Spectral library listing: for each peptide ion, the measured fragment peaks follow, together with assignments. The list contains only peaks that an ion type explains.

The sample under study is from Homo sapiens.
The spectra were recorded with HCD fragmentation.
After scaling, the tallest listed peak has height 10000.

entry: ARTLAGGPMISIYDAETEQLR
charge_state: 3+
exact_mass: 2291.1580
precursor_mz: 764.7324
mz: [136.077, 173.130, 175.120, 201.088, 201.125, 279.099, 288.204, 362.711, 416.264, 484.774, 513.319, 519.284, 528.290, 545.309, 575.828, 627.364, 646.356, 757.385, 775.398, 827.463, 846.436, 855.457, 940.546, 961.464, 968.543, 1037.562, 1055.573, 1106.516, 1107.515, 1124.528, 1168.652, 1324.644]
rel_int: [2164, 1241, 1399, 638, 1052, 784, 985, 1940, 1453, 790, 635, 2448, 1268, 1768, 573, 3081, 3528, 531, 3835, 1245, 4841, 4968, 1213, 6719, 2173, 4104, 2389, 663, 686, 10000, 1614, 1957]
label: ["imm Y", "internal IS-CO", "y1", "internal AE", "internal IS", "internal YD", "y2", "b8++", "y3", "b10++", "b5", "b11-H2O++", "b11++", "y4", "b12-H2O++", "b7", "y5", "y6-H2O", "y6", "a9", "y7", "b9", "a10", "y8", "b10", "b11-H2O", "b11", "y9-H2O", "y9-H2O M+1", "y9", "b12", "y11"]
Chance of being right: 99%